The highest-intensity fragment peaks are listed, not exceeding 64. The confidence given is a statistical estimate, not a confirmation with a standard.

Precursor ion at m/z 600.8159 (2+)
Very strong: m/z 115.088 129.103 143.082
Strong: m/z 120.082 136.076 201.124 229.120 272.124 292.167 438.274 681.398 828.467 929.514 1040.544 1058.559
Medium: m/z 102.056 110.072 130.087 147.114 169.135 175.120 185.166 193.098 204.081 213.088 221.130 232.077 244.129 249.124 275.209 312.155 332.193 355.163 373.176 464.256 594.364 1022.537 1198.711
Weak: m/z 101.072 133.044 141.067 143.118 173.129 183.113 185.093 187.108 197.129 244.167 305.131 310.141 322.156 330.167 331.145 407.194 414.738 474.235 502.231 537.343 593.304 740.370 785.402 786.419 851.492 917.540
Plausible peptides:
1. (+43.01)-VETFSGVYKK | very likely
Chemical formula: C55H85N13O17
Calculated monoisotopic mass: 1199.6186 Da
Mass error: -1.2 ppm
Matched intensity: 76%
Cleavages seen: 9 of 9
Source protein: Small ribosomal subunit protein eS7 (RPS7, P62081)
Position in protein: 170-179
Measured neutral mass: 1199.617 Da
Stretches of unproven order: none
Assigned peaks: 102.056 is imm. E, 115.088 is a1, 120.082 is imm. F, 129.103 is y1-18, 130.087 is y1-17, 136.076 is imm. Y, 143.082 is b1, 147.114 is y1, 221.130 is int TF-28, 244.129 is a2, 249.124 is int TF, 272.124 is b2, 275.209 is y2, 292.167 is int YK, 332.193 is y6-18^2, 355.163 is b3-18, 373.176 is b3, 407.194 is int SGVY, 414.738 is y7^2, 438.274 is y3, 502.231 is b4-18, 537.343 is y4, 594.364 is y5, 681.398 is y6, 828.467 is y7, 929.514 is y8, 1040.544 is y9-18, 1058.559 is y9

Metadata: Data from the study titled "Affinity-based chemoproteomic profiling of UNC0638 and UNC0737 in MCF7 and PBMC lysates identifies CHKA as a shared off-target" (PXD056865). The analysed material came from Homo sapiens. Experimental condition: strain: MCF7; material: whole cell lysate; extract: affinity pull-down on immobilised UNC0965 (biotinylated UNC0638). Proteins were proteolysed with trypsin. Source instrument: Q Exactive. Charge deconvolution was applied to those fragments whose charge was readable.